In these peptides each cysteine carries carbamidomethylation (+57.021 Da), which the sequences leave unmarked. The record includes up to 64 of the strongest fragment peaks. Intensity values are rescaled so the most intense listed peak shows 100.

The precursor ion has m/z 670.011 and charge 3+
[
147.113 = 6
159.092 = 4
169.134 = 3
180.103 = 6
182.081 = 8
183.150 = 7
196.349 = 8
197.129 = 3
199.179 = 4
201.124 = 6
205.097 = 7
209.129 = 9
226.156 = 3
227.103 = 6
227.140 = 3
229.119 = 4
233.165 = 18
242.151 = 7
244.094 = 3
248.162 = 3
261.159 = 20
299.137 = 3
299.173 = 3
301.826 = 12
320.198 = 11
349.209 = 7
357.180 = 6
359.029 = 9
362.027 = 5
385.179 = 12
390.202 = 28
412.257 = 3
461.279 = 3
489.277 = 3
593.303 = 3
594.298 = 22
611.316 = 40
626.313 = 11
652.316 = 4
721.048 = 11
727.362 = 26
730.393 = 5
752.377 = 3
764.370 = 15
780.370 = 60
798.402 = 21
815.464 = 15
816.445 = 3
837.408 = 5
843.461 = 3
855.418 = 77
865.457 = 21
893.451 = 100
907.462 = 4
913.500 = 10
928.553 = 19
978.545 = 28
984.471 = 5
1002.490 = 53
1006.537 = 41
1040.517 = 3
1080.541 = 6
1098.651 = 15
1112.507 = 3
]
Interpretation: YYRAPELIFGATNYTTK, 99%
Modified residues: none | Elemental formula: C94H138N22O27 | Monoisotopic mass: 2007.0102 Da | Cleavages seen: 10 of 16 | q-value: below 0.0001 | From protein: Protein kinase domain-containing protein (SMACR_04408, A0A8S8ZN98) | Position in protein: 200-216 | Organism: Sordaria macrospora | Precursor neutral mass: 2007.011 Da
Ions assigned:
[
147.113 = 6 = y1
159.092 = 4 = unassigned
169.134 = 3 = unassigned
180.103 = 6 = unassigned
182.081 = 8 = unassigned
183.150 = 7 = unassigned
196.349 = 8 = unassigned
197.129 = 3 = unassigned
199.179 = 4 = unassigned
201.124 = 6 = unassigned
205.097 = 7 = int(FG)
209.129 = 9 = unassigned
226.156 = 3 = unassigned
227.103 = 6 = int(PE)
227.140 = 3 = unassigned
229.119 = 4 = unassigned
233.165 = 18 = int(IF-CO)
242.151 = 7 = unassigned
244.094 = 3 = unassigned
248.162 = 3 = y2
261.159 = 20 = int(IF)
299.137 = 3 = a2
299.173 = 3 = unassigned
301.826 = 12 = unassigned
320.198 = 11 = unassigned
349.209 = 7 = y3
357.180 = 6 = unassigned
359.029 = 9 = unassigned
362.027 = 5 = unassigned
385.179 = 12 = unassigned
390.202 = 28 = unassigned
412.257 = 3 = unassigned
461.279 = 3 = unassigned
489.277 = 3 = unassigned
593.303 = 3 = unassigned
594.298 = 22 = unassigned
611.316 = 40 = unassigned
626.313 = 11 = y5
652.316 = 4 = unassigned
721.048 = 11 = unassigned
727.362 = 26 = y6
730.393 = 5 = unassigned
752.377 = 3 = a6
764.370 = 15 = unassigned
780.370 = 60 = b6
798.402 = 21 = y7
815.464 = 15 = unassigned
816.445 = 3 = unassigned
837.408 = 5 = y8-H2O
843.461 = 3 = unassigned
855.418 = 77 = y8
865.457 = 21 = a7
893.451 = 100 = b7
907.462 = 4 = unassigned
913.500 = 10 = unassigned
928.553 = 19 = unassigned
978.545 = 28 = a8
984.471 = 5 = y9-H2O
1002.490 = 53 = y9
1006.537 = 41 = b8
1040.517 = 3 = unassigned
1080.541 = 6 = unassigned
1098.651 = 15 = unassigned
1112.507 = 3 = unassigned
]
Further peaks fit a co-eluting peptide: LQGILGGSGPILSK (2+, m/z 670.40): b2 242.151, b3 299.173, b4 412.257, y9 815.464, y10 928.553, y12 1098.651

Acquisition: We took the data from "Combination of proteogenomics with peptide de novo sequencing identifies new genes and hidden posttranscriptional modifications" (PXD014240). Taxonomy: Sordaria macrospora. Recorded for this sample: strain: R19027 (wild type); genotype: wild type; genome: PRJNA391581; material: mycelium; time: 7 days; medium: BMM liquid medium; method: trypsin digestion, pH 8. Enzyme: trypsin.